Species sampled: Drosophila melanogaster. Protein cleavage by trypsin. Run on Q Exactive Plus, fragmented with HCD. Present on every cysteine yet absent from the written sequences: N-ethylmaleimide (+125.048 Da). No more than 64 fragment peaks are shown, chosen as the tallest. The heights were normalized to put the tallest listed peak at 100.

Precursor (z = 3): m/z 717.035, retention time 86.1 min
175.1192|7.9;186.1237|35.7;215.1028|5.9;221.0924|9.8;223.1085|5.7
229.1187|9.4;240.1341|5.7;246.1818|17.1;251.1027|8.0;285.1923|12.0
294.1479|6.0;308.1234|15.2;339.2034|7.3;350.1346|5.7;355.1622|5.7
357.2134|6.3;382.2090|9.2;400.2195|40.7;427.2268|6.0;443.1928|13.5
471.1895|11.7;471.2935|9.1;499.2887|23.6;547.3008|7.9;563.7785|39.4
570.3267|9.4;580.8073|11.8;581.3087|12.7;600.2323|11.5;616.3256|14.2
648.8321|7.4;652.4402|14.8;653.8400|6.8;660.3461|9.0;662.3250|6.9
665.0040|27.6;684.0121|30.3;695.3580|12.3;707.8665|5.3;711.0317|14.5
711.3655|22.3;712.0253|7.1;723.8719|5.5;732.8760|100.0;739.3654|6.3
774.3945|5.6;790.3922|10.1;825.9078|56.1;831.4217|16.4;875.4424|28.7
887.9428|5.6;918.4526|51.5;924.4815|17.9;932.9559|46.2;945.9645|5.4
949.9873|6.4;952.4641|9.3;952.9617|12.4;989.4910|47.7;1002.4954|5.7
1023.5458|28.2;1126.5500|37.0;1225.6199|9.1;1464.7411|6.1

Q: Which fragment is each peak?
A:
ion	m/z
y2	246.18
y7	774.39
y8	831.42
y9	918.45
y10	989.49
y11	1126.55
y11++	563.78
y12	1225.62
y13++	648.83
y15	1464.74
y15++	732.88
y16++	790.39
y17++	825.91
y18++	875.44
y19++	932.96
y20+++	665.00
y21+++	684.01
b3	285.19
b4	400.22
b5	499.29
b6	570.33
b9++	427.23
b10	924.48
b11	1023.55
b12++	580.81
b13++	616.33
b19++	887.94
b20++	952.46
y3-H2O	357.21
y15-H2O++	723.87
b4-H2O	382.21
a5	471.29
parent-H2O+++	711.03
parent-NH3+++	711.37
int GK	186.12
int DV	215.10
int LD	229.12
int PAA	240.13
int PAAV	339.20
int ADPA	355.16
int PAAVHA	547.30
b12++ isotope	581.31
b20++ isotope	952.96

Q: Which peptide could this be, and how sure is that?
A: VGKDVADPAAVHASGNGLDEVK
ID confidence: confident